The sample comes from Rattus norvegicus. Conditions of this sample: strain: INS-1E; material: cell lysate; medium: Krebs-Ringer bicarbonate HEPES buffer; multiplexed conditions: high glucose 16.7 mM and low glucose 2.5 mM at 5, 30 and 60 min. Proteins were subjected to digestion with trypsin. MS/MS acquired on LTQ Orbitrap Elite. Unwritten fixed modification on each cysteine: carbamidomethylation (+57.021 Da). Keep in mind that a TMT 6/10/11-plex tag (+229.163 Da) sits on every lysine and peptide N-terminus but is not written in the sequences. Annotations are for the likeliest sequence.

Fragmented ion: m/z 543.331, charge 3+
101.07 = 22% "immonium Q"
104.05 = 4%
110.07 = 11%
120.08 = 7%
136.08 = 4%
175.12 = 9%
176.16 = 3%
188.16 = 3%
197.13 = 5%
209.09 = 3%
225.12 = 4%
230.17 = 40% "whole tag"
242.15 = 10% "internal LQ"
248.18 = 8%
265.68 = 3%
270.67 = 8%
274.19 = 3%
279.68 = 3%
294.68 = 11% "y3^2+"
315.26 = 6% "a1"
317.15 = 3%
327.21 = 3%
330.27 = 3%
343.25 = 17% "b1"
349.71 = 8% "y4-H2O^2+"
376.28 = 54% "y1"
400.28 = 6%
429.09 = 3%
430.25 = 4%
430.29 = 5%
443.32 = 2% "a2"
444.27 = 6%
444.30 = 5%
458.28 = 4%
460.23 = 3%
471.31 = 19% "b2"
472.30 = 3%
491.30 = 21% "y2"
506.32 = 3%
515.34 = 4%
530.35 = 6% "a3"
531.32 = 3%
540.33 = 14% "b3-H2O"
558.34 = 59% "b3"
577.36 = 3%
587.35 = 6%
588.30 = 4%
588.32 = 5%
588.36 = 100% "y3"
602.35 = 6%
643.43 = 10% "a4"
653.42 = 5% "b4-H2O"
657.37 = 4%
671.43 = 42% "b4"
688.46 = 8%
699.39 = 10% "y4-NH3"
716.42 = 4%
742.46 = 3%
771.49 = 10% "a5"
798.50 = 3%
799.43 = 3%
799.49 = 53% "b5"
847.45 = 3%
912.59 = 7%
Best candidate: LQSLQLQPDK (prob. 0.99)
Theoretical neutral mass: 1626.9711 Da
Intensity explained: 73%
Cleavages seen: 8 of 9
Observed mass: 1626.971 Da